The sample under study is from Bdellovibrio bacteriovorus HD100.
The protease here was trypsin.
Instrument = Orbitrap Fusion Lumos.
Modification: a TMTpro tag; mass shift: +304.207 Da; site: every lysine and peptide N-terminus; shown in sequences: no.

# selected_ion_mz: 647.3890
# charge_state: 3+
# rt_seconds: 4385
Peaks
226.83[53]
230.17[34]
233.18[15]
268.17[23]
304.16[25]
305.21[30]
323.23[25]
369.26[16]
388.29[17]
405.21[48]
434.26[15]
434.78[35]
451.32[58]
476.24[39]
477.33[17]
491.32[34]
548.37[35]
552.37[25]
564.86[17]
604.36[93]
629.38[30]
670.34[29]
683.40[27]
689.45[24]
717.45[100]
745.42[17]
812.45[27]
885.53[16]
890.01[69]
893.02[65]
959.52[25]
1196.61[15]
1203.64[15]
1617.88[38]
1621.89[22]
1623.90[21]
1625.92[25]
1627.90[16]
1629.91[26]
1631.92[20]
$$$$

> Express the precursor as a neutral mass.
That works out to 1939.145 Da: (m/z − 1.00728) × 3.

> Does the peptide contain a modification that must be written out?
No, none to report.

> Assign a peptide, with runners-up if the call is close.
1. KMIFEMTK (near certain, 99%)

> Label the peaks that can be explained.
305.21 intact tag, 369.26 b1++, 434.78 b2++, 451.32 y1, 491.32 b3++, 552.37 y2, 564.86 b4++, 629.38 b5++, 683.40 y3, 745.42 b7++, 812.45 y4, 959.52 y5, 1203.64 y7

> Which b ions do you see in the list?
b1, b2, b3, b4, b5 and b7.